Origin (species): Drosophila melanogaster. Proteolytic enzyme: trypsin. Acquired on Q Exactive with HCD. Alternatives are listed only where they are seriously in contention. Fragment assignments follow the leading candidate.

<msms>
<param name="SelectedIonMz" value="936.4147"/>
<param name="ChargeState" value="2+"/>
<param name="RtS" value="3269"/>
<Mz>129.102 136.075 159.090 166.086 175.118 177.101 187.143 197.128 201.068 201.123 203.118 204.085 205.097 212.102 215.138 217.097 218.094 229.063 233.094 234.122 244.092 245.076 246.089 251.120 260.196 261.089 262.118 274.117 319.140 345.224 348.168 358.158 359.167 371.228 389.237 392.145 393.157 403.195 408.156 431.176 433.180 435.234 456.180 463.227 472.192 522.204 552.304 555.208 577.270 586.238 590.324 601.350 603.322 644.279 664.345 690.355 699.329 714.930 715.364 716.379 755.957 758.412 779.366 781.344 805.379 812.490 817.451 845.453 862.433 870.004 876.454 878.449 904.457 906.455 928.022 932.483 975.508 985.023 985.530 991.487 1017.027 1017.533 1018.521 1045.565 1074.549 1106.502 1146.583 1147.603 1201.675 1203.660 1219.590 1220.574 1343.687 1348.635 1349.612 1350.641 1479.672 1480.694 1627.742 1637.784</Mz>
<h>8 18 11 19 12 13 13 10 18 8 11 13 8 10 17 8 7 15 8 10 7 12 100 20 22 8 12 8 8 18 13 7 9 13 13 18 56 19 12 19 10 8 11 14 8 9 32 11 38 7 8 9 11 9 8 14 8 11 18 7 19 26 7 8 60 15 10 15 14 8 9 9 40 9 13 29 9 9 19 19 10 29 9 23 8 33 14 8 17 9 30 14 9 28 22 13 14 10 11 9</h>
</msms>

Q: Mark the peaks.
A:
260.20 → y2
389.24 → y3
552.30 → y4
715.36 → y5
862.43 → y6
991.49 → y7
1106.50 → y8
1219.59 → y9
1348.64 → y10
1479.67 → y11
246.09 → b2
393.16 → b3
129.10 → y1-H2O
371.23 → y3-H2O
229.06 → b2-NH3
218.09 → a2
358.16 → int. EID
392.15 → int. DEF
408.16 → int. FME
522.20 → int. NFME
555.21 → int. DEFY
136.08 → Imm-Y

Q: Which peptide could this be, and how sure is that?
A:
* MNFMEIDEFYYELK, 99%